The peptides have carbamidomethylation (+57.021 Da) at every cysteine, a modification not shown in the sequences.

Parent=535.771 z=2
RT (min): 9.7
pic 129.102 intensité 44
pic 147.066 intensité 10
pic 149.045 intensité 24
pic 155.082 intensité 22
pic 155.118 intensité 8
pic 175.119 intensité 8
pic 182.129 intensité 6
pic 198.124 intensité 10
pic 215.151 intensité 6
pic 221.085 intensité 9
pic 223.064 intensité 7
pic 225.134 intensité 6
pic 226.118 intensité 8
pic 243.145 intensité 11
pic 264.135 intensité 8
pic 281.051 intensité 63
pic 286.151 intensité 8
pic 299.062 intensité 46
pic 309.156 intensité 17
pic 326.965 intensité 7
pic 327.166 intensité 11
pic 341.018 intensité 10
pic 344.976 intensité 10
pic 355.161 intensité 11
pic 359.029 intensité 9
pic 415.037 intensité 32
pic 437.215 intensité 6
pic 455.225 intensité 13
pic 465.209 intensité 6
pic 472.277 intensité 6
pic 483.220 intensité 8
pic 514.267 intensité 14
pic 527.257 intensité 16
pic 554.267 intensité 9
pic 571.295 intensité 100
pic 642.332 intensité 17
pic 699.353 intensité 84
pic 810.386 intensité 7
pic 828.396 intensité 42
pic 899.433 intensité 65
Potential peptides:
#1 [+43.0058]-KAEGAPNQGR (confidence 0.99)
Bond coverage: 6 of 9
Protein: Ribosome-binding protein 1 (RRBP1, Q9P2E9)
Residues: 211-220
Taxon: Homo sapiens
Measured neutral mass: 1069.527 Da
Peaks accounted for:
* 175.119 = y1
* 215.151 = a2
* 225.134 = b2-H2O
* 226.118 = b2-NH3
* 243.145 = b2
* 286.151 = y5++
* 355.161 = b3-NH3
* 483.220 = b5-NH3
* 527.257 = parent-NH3++
* 554.267 = y5-NH3
* 571.295 = y5
* 642.332 = y6
* 699.353 = y7
* 810.386 = y8-H2O
* 828.396 = y8
* 899.433 = y9

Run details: Organism(s): Homo sapiens. Experimental condition: clinical group: histologically normal; time: adult; material: monocytes; extract: basic reversed-phase peptide fractionation; method: basic reversed-phase fractionation, LTQ Orbitrap Elite; fraction: 19. The peptides result from digestion with trypsin. Tandem mass spectra were obtained by HCD.